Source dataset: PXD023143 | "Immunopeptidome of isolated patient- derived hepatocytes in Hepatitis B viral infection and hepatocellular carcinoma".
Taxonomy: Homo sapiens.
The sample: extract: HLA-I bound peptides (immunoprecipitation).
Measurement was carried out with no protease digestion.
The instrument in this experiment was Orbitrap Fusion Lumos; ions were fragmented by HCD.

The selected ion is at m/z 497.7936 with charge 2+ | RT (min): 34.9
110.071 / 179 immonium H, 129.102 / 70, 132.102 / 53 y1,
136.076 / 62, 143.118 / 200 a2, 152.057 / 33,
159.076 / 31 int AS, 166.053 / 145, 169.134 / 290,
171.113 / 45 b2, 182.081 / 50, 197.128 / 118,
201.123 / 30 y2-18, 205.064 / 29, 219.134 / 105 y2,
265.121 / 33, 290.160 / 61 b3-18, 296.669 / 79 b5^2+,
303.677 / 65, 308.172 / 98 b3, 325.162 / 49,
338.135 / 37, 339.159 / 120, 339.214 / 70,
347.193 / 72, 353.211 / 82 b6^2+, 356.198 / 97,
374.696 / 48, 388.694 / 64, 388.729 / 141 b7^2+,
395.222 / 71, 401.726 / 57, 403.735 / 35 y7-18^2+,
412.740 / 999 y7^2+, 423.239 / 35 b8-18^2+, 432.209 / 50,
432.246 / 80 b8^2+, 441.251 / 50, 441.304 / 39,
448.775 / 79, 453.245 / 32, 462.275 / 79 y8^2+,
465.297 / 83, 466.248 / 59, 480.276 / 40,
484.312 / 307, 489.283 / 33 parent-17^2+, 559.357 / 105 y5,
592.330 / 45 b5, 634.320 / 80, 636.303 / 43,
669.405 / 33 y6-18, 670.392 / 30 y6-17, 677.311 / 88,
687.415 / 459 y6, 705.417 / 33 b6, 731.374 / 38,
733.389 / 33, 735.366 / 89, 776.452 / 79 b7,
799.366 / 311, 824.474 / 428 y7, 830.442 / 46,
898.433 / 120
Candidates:
* AVHQRIASL [0.99]
Modified residues: none | Molecular formula: C43H75N15O12 | Monoisotopic mass: 993.5720 Da | Precursor error: +0.7 ppm | Intensity explained: 53% | Bond coverage: 8 of 8 | Protein match: Regulation of nuclear pre-mRNA domain-containing protein 1A (RPRD1A, Q96P16) | Protein positions: 182-190 | Protein's organism: Homo sapiens | Precursor neutral mass: 993.573 Da